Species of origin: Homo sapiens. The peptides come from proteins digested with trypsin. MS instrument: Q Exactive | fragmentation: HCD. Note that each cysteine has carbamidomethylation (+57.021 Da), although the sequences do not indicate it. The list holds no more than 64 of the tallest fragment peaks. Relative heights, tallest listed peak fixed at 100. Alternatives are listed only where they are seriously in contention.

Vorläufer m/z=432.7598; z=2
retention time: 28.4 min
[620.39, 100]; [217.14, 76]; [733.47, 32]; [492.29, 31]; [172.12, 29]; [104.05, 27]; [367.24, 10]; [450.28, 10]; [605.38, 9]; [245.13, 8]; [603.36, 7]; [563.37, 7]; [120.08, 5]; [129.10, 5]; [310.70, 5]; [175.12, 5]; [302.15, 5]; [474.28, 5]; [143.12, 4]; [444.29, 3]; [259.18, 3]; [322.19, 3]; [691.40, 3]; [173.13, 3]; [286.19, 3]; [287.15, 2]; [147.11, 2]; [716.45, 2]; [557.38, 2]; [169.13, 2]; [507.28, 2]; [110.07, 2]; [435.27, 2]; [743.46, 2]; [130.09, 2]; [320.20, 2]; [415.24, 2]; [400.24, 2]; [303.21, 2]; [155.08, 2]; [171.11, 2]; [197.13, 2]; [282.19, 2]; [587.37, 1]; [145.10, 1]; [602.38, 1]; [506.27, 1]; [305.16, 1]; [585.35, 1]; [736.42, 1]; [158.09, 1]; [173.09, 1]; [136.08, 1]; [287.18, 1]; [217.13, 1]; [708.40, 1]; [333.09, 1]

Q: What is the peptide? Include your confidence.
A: MLGLFRK
Certainty: very high, 99%

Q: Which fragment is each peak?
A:
104.05 immonium M
120.08 immonium F
129.10 y1-H2O
130.09 y1-NH3
143.12 internal LG-CO
147.11 y1
171.11 internal LG
217.14 a2
245.13 b2
282.19 y4^2+
286.19 y2-NH3
302.15 b3
303.21 y2
310.70 y5^2+
367.24 y6^2+
415.24 b4
450.28 y3
474.28 internal GLFR
563.37 y4
603.36 y5-NH3
620.39 y5
716.45 y6-NH3
733.47 y6